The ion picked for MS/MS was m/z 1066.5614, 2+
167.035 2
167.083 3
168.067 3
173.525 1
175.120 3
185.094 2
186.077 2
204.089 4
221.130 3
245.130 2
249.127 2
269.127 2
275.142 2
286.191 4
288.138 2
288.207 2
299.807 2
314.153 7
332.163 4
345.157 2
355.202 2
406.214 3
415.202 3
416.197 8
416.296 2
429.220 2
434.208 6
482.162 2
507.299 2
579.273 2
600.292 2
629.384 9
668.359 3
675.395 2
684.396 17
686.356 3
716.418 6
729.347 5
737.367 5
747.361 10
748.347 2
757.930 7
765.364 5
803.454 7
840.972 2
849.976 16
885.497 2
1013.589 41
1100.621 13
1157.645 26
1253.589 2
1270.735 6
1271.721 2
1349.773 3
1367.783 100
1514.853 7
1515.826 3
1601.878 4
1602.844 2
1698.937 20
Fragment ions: [(286.191, "y2"), (629.384, "y5"), (716.418, "y6"), (803.454, "y7"), (1013.589, "y9"), (1100.621, "y10"), (1157.645, "y11"), (1270.735, "y12"), (1367.783, "y13"), (684.396, "y13²⁺"), (1514.853, "y14"), (757.930, "y14²⁺"), (1601.878, "y15"), (1698.937, "y16"), (849.976, "y16²⁺"), (885.497, "y17²⁺"), (249.127, "b2"), (434.208, "b5"), (765.364, "b8"), (1349.773, "y13-H2O"), (675.395, "y13-H2O²⁺"), (840.972, "y16-H2O²⁺"), (288.138, "b3-H2O"), (345.157, "b4-H2O"), (416.197, "b5-H2O"), (747.361, "b8-H2O"), (221.130, "a2"), (406.214, "a5"), (737.367, "a8"), (167.083, "PS-H2O internal"), (185.094, "PS internal"), (245.130, "FP internal"), (314.153, "PSF-H2O internal"), (332.163, "PSF internal"), (355.202, "PLGS internal"), (429.220, "PSFP internal")]
Assignment: TFGGAPSFPLGSPLSSPVFPR(me) (75%); another sequence or form (25%)

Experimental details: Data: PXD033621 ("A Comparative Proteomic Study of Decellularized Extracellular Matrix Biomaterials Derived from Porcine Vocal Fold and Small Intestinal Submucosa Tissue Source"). The sample was taken from Sus scrofa. Conditions of this sample: material: small intestinal submucosa; treatment: decellularized (commercial). Proteolysis was carried out with trypsin. Measurements were performed with Orbitrap Fusion as the instrument.